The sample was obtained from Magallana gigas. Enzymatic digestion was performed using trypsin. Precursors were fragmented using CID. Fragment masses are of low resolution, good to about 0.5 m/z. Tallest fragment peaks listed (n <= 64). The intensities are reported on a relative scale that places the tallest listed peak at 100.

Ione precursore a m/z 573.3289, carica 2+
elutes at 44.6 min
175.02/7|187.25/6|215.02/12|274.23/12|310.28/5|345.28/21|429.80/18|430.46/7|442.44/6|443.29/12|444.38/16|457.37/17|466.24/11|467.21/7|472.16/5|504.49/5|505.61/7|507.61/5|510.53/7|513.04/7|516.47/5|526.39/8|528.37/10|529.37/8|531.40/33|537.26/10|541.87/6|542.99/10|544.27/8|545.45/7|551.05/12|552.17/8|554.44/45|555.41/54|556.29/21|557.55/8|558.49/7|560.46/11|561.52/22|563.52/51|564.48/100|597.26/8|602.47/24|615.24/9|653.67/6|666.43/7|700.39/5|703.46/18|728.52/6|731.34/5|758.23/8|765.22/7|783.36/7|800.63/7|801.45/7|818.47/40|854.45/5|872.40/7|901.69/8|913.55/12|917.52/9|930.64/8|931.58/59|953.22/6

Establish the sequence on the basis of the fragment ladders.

The neutral mass of the precursor (m/z 573.3289, 2+) is 1144.643 Da.

The y series goes from the C-terminus, and its starting value is water plus a proton (19.018):
y1 175.02: +156.00 = R
y2 274.23: +99.21 = V
y3 345.28: +71.05 = A
y4 444.38: +99.10 = V
y5 531.40: +87.02 = S
y6 602.47: +71.07 = A
y7 703.46: +100.99 = T
y8 818.47: +115.01 = D
y9 931.58: +113.11 = L/I
From: last y ion; to: whole peptide (MH+); difference: 214.07 = a gap that fits D + V, or L/I + T (order open)

b fragments, read from the N-terminus, starting with one proton (1.007):
b 443.29: +442.28 = an unread stretch
b 544.27: +100.98 = T
b 615.24: +70.97 = A
b 872.40: +257.16 = a gap that fits A + W, or E + K/Q, or R + T (order open)
From the last b ion up to MH+ less water: 255.24 = a gap that fits R + V (order open)

What the steps support is (214.07 Da)LDTASVAVR; they leave the rest open. L stands for leucine or isoleucine, which have the same mass.

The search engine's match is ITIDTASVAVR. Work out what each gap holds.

214.07 Da is IT, whose residues add up to 214.132.
Whole peptide: calculated 1144.645 Da, measured 1144.643.

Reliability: 99%
Marked peaks:
y1	175.02
a2	187.25
y2	274.23
b3-H2O	310.28
y3	345.28
b4	443.29
y4	444.38
y9-H2O^2	457.37
y9^2	466.24
b5-H2O	526.39
y5	531.40
b5	544.27
precursor-H2O^2	564.48
y6	602.47
b6	615.24
y7	703.46
y8	818.47
b9-H2O	854.45
b9	872.40
y9-H2O	913.55
y9	931.58